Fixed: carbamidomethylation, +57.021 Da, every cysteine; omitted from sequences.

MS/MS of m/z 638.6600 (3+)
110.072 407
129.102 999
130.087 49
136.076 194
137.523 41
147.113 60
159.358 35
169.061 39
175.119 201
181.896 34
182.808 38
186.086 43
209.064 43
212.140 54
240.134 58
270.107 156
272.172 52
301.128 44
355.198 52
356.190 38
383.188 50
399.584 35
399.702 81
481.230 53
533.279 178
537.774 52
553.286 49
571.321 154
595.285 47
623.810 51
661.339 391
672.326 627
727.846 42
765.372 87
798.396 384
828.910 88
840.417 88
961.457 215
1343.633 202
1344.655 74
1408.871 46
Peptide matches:
1. GSLKGQPGDIYHQTWAR	99%
Mods: none | Calculated mass: 1912.9544 Da | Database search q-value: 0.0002 | Species: Homo sapiens
Labelled peaks:
175.119,y(1)
533.279,y(4)
661.339,y(5)
798.396,y(6)
399.702,y(6)++
961.457,y(7)
481.230,y(7)++
537.774,y(8)++
595.285,y(9)++
1343.633,y(11)
672.326,y(11)++
828.910,y(14)++
571.321,b(6)
840.417,b(9)
727.846,y(12)-NH3++
240.134,b(3)-H2O
186.086,internal GQ
270.107,internal PGD
301.128,internal YH
383.188,internal PGDI
110.072,immonium H
136.076,immonium Y

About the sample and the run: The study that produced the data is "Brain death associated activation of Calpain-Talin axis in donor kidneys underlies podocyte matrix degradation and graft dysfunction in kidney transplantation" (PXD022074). Species: Homo sapiens. Sample conditions: run type: fraction series; material: kidney cortex biopsy, pooled; fraction: gel slice 12. Protease used: trypsin. Acquired on Q Exactive HF.